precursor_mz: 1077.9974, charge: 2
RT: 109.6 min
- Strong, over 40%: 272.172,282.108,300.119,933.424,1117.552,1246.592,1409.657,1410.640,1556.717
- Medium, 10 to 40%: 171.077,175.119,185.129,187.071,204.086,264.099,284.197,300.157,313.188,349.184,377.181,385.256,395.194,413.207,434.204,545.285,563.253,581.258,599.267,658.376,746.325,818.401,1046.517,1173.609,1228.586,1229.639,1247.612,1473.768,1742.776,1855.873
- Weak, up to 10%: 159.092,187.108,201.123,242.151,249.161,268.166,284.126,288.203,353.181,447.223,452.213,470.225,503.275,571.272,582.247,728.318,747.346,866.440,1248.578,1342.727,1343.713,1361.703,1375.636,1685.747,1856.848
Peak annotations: y1 +R 175.119; y2 +P 272.172; y3 +I 385.256; y4 +C[Carbamidomethyl] 545.285; y5 +L 658.376; y6 +C[Carbamidomethyl] 818.401; y7 +D 933.424; y8 +L 1046.517; y9 +A 1117.552; y10 +E 1246.592; y11 +Y 1409.657; y12 +F 1556.717; y13 +E 1685.747; y14 +G 1742.776; y15 +L 1855.873; b2 +[Acetyl]-EQ 300.119; b3 +L 413.207; b4 +G 470.225; b5 +E 599.267; y10-H2O 1228.586; b2-H2O 282.108; b3-H2O 395.194; b4-H2O 452.213; b5-H2O 581.258; b5-NH3 582.247; b6-H2O 728.318; a5 571.272; int AL 185.129; int GE 187.071; int QL 242.151; int LGE 300.157; int LGEF 447.223
Suggested sequence: [Acetyl]-EQLGEFYEALDC[Carbamidomethyl]LC[Carbamidomethyl]IPR
Estimated confidence: low
Could also be: none in contention
Neutral mass: 2153.980 Da

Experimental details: organism=Homo sapiens. Conditions of this sample: material: wound fluid; clinical group: fingertip amputation wound; treatment: silicone finger cap. Proteolysis was carried out with trypsin. Source instrument: Q Exactive HF.